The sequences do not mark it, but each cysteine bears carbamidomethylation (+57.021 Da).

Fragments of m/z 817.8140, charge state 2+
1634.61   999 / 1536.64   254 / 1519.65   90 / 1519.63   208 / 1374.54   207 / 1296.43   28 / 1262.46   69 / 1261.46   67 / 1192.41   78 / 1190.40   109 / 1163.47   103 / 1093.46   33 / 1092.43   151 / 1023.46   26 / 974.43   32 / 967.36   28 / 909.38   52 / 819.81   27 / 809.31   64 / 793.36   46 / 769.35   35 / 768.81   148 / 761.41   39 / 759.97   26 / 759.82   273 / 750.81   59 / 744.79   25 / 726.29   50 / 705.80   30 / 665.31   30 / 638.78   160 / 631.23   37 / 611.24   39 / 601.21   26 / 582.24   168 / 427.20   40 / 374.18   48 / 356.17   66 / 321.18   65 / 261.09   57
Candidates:
1. EMLAS(+79.97)DDEEDVSSK - probable, 90%
Modified residues: phosphorylation on S5; Formula: C61H100N15O33PS; Calculated mass: 1633.6066 Da; Mass error: +4.2 ppm; Share of listed intensity explained: 65%; Precursor neutral mass: 1633.613 Da; Stretches of unproven order: E1-M2, S5-D7, E8-V11, S12-K14
Peak labels: 261.09 b2 | 321.18 y3 | 356.17 b3-18 | 374.18 b3 | 427.20 b4-18 | 582.24 y11-98^2 | 631.23 y11^2 | 638.78 y12-98^2 | 744.79 y13-17^2 | 768.81 precursor-98^2 | 793.36 y7 | 809.31 precursor-17^2 | 1092.43 y10-98 | 1163.47 y11-98 | 1190.40 y10 | 1261.46 y11 | 1262.46 y11+i | 1296.43 b11-18 | 1374.54 y12 | 1634.61 precursor

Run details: The sample under study is from Homo sapiens. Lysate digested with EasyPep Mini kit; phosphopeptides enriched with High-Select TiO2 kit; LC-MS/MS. Conditions of this sample: strain: HEK293T; material: cell lysate; extract: TiO2 phosphopeptide enrichment; genotype: GFP only (control). The sample was digested using trypsin.